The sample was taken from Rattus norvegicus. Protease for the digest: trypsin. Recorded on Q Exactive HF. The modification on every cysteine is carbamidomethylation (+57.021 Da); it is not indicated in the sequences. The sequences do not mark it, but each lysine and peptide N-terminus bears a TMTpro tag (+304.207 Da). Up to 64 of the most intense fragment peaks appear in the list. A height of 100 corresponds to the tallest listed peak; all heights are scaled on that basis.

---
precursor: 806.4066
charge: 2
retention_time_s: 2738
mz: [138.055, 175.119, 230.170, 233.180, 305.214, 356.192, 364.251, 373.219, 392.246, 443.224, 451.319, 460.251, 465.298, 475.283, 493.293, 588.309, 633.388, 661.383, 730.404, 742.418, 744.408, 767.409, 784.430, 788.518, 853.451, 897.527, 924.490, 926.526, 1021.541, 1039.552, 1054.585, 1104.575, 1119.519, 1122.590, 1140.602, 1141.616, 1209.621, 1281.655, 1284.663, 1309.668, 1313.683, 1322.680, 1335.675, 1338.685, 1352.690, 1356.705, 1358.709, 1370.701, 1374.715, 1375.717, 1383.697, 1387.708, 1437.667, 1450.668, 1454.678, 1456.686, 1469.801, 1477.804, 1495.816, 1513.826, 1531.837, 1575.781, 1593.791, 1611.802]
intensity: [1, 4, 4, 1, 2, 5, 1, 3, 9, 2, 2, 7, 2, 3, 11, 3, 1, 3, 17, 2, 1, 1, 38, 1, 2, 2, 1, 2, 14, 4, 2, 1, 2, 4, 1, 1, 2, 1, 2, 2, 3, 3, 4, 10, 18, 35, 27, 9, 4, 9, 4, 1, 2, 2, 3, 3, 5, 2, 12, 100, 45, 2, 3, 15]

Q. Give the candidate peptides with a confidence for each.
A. STPAS[+79.9663]PVQSPTR - 99%

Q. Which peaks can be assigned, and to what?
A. {"175.119": "y1", "305.214": "whole tag", "356.192": "y3-NH3", "364.251": "a1", "373.219": "y3", "392.246": "b1", "443.224": "y4-NH3", "460.251": "y4", "465.298": "a2", "475.283": "b2-H2O", "493.293": "b2", "588.309": "y5", "633.388": "a4", "661.383": "b4", "730.404": "b5-H3PO4", "767.409": "y7-NH3", "784.430": "y7", "853.451": "y8-H3PO4", "924.490": "y9-H3PO4", "926.526": "b7-H3PO4", "1021.541": "y10-H3PO4", "1054.585": "b8-H3PO4", "1119.519": "y10", "1122.590": "y11-H3PO4", "1141.616": "b9-H3PO4", "1611.802": "p"}